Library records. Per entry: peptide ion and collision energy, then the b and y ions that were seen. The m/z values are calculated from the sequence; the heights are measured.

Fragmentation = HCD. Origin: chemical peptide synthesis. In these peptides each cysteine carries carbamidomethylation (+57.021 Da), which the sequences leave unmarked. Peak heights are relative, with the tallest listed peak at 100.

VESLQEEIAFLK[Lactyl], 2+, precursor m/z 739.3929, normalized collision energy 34
229.1183	100	b2
316.1503	56	b3
429.2344	2	b4
557.2930	2	b5
686.3356	2	b6
792.4502	24	y6
921.4928	49	y7
1049.5514	36	y8
1162.6354	18	y9
1249.6675	54	y10
1378.7101	7	y11

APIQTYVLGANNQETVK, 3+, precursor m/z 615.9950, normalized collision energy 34
147.1128	69	y1
169.0972	20	b2
246.1812	23	y2
282.1812	8	b3
347.2289	44	y3
410.2398	26	b4
476.2715	31	y4
511.2875	22	b5
604.3301	34	y5
674.3508	63	b6
718.3730	61	y6
773.4192	100	b7
832.4159	70	y7
903.4531	21	y8
943.5247	13	b9
960.4745	85	y9
1014.5618	8	b10
1073.5586	18	y10

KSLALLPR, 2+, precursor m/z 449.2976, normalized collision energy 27
175.1190	2	y1
216.1343	9	b2
272.1717	7	y2
329.2183	4	b3
385.2558	12	y3
400.2554	4	b4
498.3398	23	y4
513.3395	4	b5
569.3770	34	y5
626.4236	3	b6
682.4610	42	y6
769.4930	100	y7

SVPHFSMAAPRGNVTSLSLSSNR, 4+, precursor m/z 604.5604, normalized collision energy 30
175.1190	7	y1
187.1077	9	b2
289.1619	2	y2
376.1939	20	y3
421.2194	3	b4
463.2259	100	y4
568.2878	6	b5
576.3100	40	y5
655.3198	3	b6
663.3420	72	y6
676.8300	22	b13(2+)
726.3643	22	b14(2+)
776.4261	11	y7
776.8881	15	b15(2+)
820.4041	30	b16(2+)
863.4581	15	y8
876.9462	6	b17(2+)
920.4622	10	b18(2+)
928.4346	4	b9

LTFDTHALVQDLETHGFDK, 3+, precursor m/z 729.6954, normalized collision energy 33
147.1128	100	y1
215.1390	40	b2
262.1397	19	y2
358.1741	8	b6(2+)
450.2347	19	b8(2+)
466.2296	31	y4
603.2885	35	y5
704.3362	33	y6
786.3781	30	b7
805.4021	12	y14(2+)
833.3788	28	y7
855.9259	10	y15(2+)
899.4622	13	b8
946.4629	16	y8
963.4733	8	b17(2+)
986.9736	22	y17(2+)
998.5306	16	b9
1037.4974	13	y18(2+)
1061.4899	27	y9
1189.5483	24	y10
1241.6161	13	b11
1288.6168	27	y11
1401.7009	14	y12
1472.7380	19	y13

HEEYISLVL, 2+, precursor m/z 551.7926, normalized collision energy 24
132.1019	13	y1
231.1703	27	y2
336.6530	1	b5(2+)
380.1690	6	b6(2+)
436.7111	11	b7(2+)
486.2453	11	b8(2+)
559.2147	3	b4
672.2988	10	b5
759.3308	31	b6
872.4149	100	b7
971.4833	23	b8

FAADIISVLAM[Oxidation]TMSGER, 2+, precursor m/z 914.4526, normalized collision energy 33
175.1190	25	y1
219.1128	62	b2
290.1499	21	b3
304.1616	3	y2
361.1830	14	y3
405.1768	100	b4
448.2150	19	y4
518.2609	47	b5
579.2555	14	y5
631.3450	10	b6
680.3032	24	y6
718.3770	3	b7
817.4454	3	b8
827.3386	20	y7
898.3757	52	y8
1011.4598	68	y9
1110.5282	28	y10
1197.5602	85	y11
1310.6443	50	y12
1423.7284	8	y13
1538.7552	5	y14
1609.7924	4	y15

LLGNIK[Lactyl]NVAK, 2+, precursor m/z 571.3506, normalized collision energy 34
147.1128	9	y1
218.1499	9	y2
227.1754	27	b2
284.1969	4	b3
317.2183	6	y3
372.7343	2	y6(2+)
398.2398	4	b4
431.2613	19	y4
458.2665	1	y8(2+)
511.3239	1	b5
514.8086	2	y9(2+)
631.3774	36	y5
744.4614	14	y6
858.5043	10	y7
915.5258	100	y8
1028.6099	16	y9

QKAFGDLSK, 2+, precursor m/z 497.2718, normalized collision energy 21
147.1128	9	y1
234.1448	9	y2
257.1608	8	b2
328.1979	9	b3
347.2289	29	y3
433.2425	11	y8(2+)
462.2558	2	y4
475.2664	2	b4
519.2773	31	y5
647.3148	6	b6
666.3457	33	y6
737.3828	100	y7
847.4308	2	b8

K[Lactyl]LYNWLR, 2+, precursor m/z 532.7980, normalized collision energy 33
175.1190	18	y1
288.2030	7	y2
296.1605	1	b4(2+)
314.2074	14	b2
474.2823	8	y3
477.2708	5	b3
588.3253	20	y4
591.3137	2	b4
751.3886	100	y5
777.3930	1	b5
864.4727	36	y6

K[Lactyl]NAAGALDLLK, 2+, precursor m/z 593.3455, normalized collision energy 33
147.1128	54	y1
260.1969	25	y2
315.1663	77	b2
373.2809	26	y3
386.2034	72	b3
457.2405	6	b4
488.3079	25	y4
585.2991	6	b6
601.3920	20	y5
672.4291	36	y6
729.4505	91	y7
800.4876	72	y8
813.4101	6	b8
871.5247	100	y9
985.5677	65	y10